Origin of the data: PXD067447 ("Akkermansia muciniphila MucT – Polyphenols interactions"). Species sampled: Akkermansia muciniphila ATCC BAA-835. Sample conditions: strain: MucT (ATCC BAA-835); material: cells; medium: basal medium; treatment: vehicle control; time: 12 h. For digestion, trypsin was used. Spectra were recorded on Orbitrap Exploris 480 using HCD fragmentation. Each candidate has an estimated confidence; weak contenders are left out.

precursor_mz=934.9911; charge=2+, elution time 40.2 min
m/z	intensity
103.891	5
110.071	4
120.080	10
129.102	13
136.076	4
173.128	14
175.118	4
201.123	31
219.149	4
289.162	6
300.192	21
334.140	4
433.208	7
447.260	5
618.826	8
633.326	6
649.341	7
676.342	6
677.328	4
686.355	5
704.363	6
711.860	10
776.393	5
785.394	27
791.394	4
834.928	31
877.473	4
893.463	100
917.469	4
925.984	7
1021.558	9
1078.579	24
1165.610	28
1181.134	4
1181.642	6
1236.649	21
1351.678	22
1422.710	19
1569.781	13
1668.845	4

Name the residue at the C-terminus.
Arginine, written R.

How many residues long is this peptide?
It has 19 residues.

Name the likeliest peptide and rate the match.
TVVFADASGKPFGGFVGGR 99%

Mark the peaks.
imm(F) 120.080, a2+ 173.128, y1+ 175.118, b2+ 201.123, y3+ 289.162, b3+ 300.192, internal-FAD 334.140, internal-VFAD 433.208, b4+ 447.260, y13++ 618.826, b6+ 633.326, y7+ 649.341, y14++ 676.342, b7-H2O+ 686.355, b7+ 704.363, y15++ 711.860, y16-H2O++ 776.393, y16++ 785.394, b8+ 791.394, y17++ 834.928, y9+ 893.463, p-H2O++ 925.984, y10+ 1021.558, y11+ 1078.579, y12+ 1165.610, y13+ 1236.649, y14+ 1351.678, y15+ 1422.710, y16+ 1569.781, y17+ 1668.845

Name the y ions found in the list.
y1, y3, y7, y9, y10, y11, y12, y13, y14, y15, y16 and y17.

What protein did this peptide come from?
Thioredoxin domain (Amuc_0147, B2ULU7), residues 110 to 128.

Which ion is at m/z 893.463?
m/z: 893.463 | Ion: y9+ | Description: the last 9 residues (PFGGFVGGR), charge 1+

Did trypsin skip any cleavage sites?
Missed sites: 0.